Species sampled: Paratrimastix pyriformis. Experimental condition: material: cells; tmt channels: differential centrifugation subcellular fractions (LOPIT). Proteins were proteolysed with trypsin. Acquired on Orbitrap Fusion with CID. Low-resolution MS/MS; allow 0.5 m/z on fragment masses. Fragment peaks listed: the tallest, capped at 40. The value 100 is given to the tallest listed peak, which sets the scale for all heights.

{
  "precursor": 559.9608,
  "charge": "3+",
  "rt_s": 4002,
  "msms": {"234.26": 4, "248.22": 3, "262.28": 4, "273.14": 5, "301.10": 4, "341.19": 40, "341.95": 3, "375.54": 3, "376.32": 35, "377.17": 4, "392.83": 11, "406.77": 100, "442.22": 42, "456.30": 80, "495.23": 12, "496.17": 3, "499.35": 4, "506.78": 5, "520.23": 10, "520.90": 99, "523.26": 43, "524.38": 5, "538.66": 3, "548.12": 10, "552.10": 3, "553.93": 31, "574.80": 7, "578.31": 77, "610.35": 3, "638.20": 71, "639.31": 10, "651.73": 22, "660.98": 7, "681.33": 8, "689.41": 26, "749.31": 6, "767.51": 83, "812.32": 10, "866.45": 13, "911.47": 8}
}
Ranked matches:
  [+229.1629]-QHGEMVEDFK[+229.1629]	0.99
PTMs: a TMT 6/10/11-plex tag on the N-terminus and a TMT 6/10/11-plex tag on K10 | Molecular formula: C68[13C]8H118N16[15N]2O22S | Matched intensity: 84% | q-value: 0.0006 | Species: Paratrimastix pyriformis
Labelled peaks:
m/z 248.22: b2++
m/z 262.28: y2++
m/z 341.19: b4++
m/z 376.32: y1
m/z 377.17: y1 M+1
m/z 406.77: b5++
m/z 456.30: b6++
m/z 495.23: b2
m/z 496.17: b2 M+1
m/z 499.35: y6++
m/z 520.90: b7++
m/z 523.26: y2
m/z 553.93: precursor-H2O+++
m/z 578.31: b8++
m/z 638.20: y3
m/z 639.31: y3 M+1
m/z 651.73: b9++
m/z 660.98: y9++
m/z 681.33: b4
m/z 749.31: y4-H2O
m/z 767.51: y4
m/z 812.32: b5
m/z 866.45: y5
m/z 911.47: b6